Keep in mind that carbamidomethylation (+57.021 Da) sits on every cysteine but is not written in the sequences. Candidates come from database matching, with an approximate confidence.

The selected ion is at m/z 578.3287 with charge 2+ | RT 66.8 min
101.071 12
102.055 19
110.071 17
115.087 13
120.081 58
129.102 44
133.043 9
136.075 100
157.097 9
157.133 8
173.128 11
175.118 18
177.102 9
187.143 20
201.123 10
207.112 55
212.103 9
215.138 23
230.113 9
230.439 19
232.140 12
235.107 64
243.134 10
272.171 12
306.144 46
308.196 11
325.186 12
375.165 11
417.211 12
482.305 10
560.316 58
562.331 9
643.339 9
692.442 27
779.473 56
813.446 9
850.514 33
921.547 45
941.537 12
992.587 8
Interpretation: YAAASLPPLPR (0.99)
Formula: C54H86N14O14; Calculated monoisotopic mass: 1154.6448 Da; From protein: HCLS1-binding protein 3 (HS1BP3, Q53T59); Measured neutral mass: 1154.643 Da; Order not shown by the fragments: L6-P7, P8-L9
Interpreted peaks: Imm-Y (136.075), internal-SL-CO (173.128), y1 (175.118), internal-SL (201.123), a2 (207.112), internal-AAS-H2O (212.103), internal-AAS (230.113), b2 (235.107), y2 (272.171), b3 (306.144), internal-LPP (308.196), y4 (482.305), y5-NH3 (562.331), y6 (692.442), y7 (779.473), y8 (850.514), y9 (921.547), y10 (992.587)

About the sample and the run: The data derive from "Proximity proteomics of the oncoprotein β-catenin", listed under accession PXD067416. Sampled organism(s): Homo sapiens. Sample details: strain: HEK293T; material: cells, streptavidin pull-down of biotinylated proteins; treatment: biotin; dose: 500 µM biotin; time: 3 h biotin labelling; medium: DMEM with 10% fetal bovine serum. Digestion of the proteins employed trypsin. Fragmentation: HCD; instrument: LTQ Orbitrap Velos.